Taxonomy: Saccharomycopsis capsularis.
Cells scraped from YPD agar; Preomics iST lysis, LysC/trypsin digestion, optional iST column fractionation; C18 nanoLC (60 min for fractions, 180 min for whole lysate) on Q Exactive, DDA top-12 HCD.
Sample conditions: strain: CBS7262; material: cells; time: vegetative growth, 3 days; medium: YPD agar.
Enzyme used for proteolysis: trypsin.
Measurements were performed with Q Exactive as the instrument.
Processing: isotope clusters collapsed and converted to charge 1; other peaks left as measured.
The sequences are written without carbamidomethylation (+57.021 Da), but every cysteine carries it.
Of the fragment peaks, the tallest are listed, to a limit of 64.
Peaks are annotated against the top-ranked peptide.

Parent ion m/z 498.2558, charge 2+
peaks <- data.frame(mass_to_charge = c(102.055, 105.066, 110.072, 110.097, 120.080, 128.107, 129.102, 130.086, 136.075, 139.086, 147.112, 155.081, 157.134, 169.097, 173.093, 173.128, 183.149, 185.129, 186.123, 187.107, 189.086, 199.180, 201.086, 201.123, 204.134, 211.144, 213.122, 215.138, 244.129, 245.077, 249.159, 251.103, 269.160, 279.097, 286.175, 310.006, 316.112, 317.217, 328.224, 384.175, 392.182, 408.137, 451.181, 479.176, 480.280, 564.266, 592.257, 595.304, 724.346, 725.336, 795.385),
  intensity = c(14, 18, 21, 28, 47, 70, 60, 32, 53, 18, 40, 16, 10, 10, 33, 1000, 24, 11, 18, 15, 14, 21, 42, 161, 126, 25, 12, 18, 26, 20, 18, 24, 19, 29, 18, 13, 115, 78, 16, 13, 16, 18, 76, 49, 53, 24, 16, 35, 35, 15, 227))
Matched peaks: 147.112 -> y1 +K; 204.134 -> y2 +G; 317.217 -> y3 +L; 480.280 -> y4 +Y; 595.304 -> y5 +D; 724.346 -> y6 +E; 795.385 -> y7 +A; 201.123 -> b2 +SI; 129.102 -> y1-H2O; 130.086 -> y1-NH3; 186.123 -> y2-H2O; 187.107 -> y2-NH3; 173.128 -> a2; 157.134 -> IA-CO internal; 173.093 -> AE-CO internal; 185.129 -> IA internal; 201.086 -> AE internal; 245.077 -> ED internal; 251.103 -> DY-CO internal; 279.097 -> DY internal; 316.112 -> AED internal; 392.182 -> DYL internal; 408.137 -> EDY internal; 479.176 -> AEDY internal; 102.055 -> imm E; 136.075 -> imm Y
Candidate peptides:
1. SIAEDYLGK, 0.99
Mods: none
Calculated mass: 994.4971 Da
Mass error: -0.1 ppm
Order not fixed by the main ion series: S1-I2